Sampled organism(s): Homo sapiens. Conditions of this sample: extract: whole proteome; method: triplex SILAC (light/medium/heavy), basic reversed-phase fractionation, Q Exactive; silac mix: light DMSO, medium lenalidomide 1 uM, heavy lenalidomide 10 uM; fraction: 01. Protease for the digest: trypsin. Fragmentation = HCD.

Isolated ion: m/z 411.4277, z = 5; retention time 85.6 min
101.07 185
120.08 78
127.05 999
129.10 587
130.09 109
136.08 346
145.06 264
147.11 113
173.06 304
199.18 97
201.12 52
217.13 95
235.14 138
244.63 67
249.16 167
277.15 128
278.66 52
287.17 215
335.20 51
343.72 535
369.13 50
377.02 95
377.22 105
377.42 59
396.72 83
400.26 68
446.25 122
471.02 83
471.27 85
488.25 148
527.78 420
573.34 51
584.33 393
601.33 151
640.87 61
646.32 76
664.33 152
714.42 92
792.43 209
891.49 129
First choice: GDPFKDIILYVKEEMKK [firm]
Modifications: none | Formula: C95H153N21O27S | Mass error: +2.7 ppm | Intensity explained: 57% | Cleavages seen: 8 of 16 | Protein: eIF5-mimic protein 2 (BZW1, Q7L1Q6) | Protein's organism: Homo sapiens
Fragment annotation: [(147.11, "y1"), (664.33, "y5"), (792.43, "y6"), (396.72, "y6^2+"), (891.49, "y7"), (446.25, "y7^2+"), (527.78, "y8^2+"), (584.33, "y9^2+"), (640.87, "y10^2+"), (377.02, "y15^5+"), (173.06, "b2"), (129.10, "y1-H2O"), (130.09, "y1-NH3"), (646.32, "y5-H2O"), (145.06, "a2"), (488.25, "internal DPFK"), (601.33, "internal PFKDI"), (714.42, "internal PFKDII"), (120.08, "immonium F"), (136.08, "immonium Y"), (377.22, "y15^5+ isotope"), (377.42, "y15^5+ 2nd isotope")]